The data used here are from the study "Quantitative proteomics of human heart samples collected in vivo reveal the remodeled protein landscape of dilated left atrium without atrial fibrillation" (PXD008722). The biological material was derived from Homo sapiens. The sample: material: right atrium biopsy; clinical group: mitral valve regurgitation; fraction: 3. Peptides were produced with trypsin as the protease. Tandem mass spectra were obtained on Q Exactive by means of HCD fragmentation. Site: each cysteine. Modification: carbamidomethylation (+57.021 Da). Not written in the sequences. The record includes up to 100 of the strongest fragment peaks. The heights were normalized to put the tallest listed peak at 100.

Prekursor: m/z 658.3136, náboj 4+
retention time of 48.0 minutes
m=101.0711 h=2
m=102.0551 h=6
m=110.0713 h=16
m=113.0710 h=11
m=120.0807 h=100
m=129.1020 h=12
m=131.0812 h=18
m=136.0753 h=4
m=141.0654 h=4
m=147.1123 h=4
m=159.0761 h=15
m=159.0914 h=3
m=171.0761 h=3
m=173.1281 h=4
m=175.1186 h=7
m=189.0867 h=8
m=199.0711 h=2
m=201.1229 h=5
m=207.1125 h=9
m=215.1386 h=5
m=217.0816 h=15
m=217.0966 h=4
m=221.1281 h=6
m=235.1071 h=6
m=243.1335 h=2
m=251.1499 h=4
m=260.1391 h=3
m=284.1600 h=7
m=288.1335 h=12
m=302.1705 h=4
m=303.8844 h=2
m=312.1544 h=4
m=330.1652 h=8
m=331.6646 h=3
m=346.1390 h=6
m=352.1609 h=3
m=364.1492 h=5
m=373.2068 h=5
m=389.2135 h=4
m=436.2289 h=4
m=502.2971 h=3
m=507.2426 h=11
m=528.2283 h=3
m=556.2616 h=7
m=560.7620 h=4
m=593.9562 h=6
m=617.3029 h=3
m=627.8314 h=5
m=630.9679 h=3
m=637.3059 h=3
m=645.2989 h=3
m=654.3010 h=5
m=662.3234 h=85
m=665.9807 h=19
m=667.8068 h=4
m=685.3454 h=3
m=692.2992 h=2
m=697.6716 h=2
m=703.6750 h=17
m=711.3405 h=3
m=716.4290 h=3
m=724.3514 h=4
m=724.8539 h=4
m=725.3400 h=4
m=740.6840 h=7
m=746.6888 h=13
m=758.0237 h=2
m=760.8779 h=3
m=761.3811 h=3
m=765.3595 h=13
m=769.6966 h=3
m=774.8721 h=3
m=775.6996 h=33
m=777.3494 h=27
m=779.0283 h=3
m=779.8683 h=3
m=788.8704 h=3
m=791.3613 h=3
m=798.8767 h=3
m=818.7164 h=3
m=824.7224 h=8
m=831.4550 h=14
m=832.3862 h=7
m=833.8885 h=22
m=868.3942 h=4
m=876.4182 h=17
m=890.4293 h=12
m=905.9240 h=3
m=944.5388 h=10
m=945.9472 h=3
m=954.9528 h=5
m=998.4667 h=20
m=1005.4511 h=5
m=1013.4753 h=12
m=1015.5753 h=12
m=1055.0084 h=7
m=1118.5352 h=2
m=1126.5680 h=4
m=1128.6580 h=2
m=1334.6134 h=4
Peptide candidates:
#1 GTFSQLSELHCDKLHVDPENFR selected as M+1	possible
#2 GTFSQ[+0.9840]LSELHCDKLHVDPENFR	possible
From protein: Hemoglobin subunit delta (HBD, P02042) | Taxon: Homo sapiens | Observed mass: 2629.225 Da (M+1 peak)
Ion assignments, taking the likeliest candidate: imm Q at 101.07, imm E at 102.06, imm H at 110.07, imm F at 120.08, a2+ at 131.08, b2-H2O+ at 141.07, b2+ at 159.08, internal LS-CO at 173.13, y1+ at 175.12, internal SE-CO at 189.09, internal SE-H2O at 199.07, internal LS at 201.12, internal FS-CO at 207.11, internal EL-CO at 215.14, internal SE at 217.08, internal FS-H2O at 217.10, internal FS at 235.11, internal EL at 243.13, internal LH at 251.15, b3-H2O+ at 288.13, internal VDP at 312.15, internal LSE at 330.17, y5++ at 331.66, internal HVD at 352.16, y3+ at 436.23, y8++ at 507.24, y13+++ at 556.26, y14+++ at 593.96, y10++ at 627.83, y5-NH3+ at 645.30, y5+ at 662.32, y16+++ at 665.98, y11++ at 685.35, y17+++ at 703.68, y12++ at 765.36, y6+ at 777.35, b8-H2O+ at 832.39, y13++ at 833.89, y7+ at 876.42, y14++ at 890.43, y15-H2O++ at 945.95, y15++ at 954.95, y16++ at 998.47, y8+ at 1013.48, y17++ at 1055.01, y9+ at 1126.57